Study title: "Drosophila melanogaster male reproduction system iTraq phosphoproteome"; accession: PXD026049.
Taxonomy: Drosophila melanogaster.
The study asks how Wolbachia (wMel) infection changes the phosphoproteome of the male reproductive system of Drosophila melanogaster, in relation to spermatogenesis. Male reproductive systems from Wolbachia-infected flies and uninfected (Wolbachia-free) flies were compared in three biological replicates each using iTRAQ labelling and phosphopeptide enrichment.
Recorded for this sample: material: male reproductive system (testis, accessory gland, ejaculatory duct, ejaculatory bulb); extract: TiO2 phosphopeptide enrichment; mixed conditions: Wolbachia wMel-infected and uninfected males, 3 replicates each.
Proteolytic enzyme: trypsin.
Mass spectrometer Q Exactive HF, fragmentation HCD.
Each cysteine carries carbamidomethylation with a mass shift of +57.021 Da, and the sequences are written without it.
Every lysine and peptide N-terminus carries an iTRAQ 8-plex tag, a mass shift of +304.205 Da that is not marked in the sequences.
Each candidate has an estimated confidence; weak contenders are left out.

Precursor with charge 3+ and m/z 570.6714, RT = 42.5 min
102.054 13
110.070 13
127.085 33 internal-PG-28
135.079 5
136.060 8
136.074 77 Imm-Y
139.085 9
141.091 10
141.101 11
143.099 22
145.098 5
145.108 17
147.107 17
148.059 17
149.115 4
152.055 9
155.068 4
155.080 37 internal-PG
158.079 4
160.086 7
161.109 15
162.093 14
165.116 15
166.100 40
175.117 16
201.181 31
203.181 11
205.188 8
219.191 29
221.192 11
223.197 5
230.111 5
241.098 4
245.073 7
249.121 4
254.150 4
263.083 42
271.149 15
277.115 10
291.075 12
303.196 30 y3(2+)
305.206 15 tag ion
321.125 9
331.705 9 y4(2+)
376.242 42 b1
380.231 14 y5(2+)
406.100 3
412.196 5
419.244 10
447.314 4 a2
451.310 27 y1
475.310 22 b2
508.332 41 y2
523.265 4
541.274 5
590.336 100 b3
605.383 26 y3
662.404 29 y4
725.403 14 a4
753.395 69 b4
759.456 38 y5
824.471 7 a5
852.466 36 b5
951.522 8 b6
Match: AVDYVVPGPGK [0.99]
Mods: only the fixed ones; Chemical formula: C65[13C]14H128N18[15N]2O21; Share of listed intensity explained: 57%; Backbone bonds with an ion: 10 of 10; Precursor neutral mass: 1708.992 Da